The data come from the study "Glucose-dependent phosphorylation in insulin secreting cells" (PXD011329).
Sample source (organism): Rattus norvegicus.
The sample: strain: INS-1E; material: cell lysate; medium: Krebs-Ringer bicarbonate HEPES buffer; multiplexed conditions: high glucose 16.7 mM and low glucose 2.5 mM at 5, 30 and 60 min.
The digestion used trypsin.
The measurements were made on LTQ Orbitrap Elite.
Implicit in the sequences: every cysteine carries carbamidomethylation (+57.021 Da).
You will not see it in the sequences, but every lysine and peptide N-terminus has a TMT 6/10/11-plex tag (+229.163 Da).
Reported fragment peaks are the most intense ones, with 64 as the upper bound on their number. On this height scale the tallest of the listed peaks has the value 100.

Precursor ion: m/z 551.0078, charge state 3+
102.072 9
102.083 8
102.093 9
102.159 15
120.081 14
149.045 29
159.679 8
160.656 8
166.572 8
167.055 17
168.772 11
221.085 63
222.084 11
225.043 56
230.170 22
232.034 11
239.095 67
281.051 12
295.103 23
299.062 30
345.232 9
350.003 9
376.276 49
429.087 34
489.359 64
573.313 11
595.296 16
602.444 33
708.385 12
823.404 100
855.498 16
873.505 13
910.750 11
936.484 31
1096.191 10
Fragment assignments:
| m/z | ion |
|---|---|
| 823.404 | b5 |
| 489.359 | y2 |
| 376.276 | y1 |
| 602.444 | y3 |
| 936.484 | b6 |
| 230.170 | tag ion |
| 595.296 | b3 |
| 708.385 | b4 |
Peptide: YSDIDIILLK [very strong, 99%]
PTMs: only the fixed ones
Elemental formula: C72[13C]8H133N13[15N]2O21
Share of listed intensity explained: 39%
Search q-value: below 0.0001
Protein: Transportin-1 (Tnpo1, F1LQP9)
Taxon: Rattus norvegicus
Neutral mass: 1650.002 Da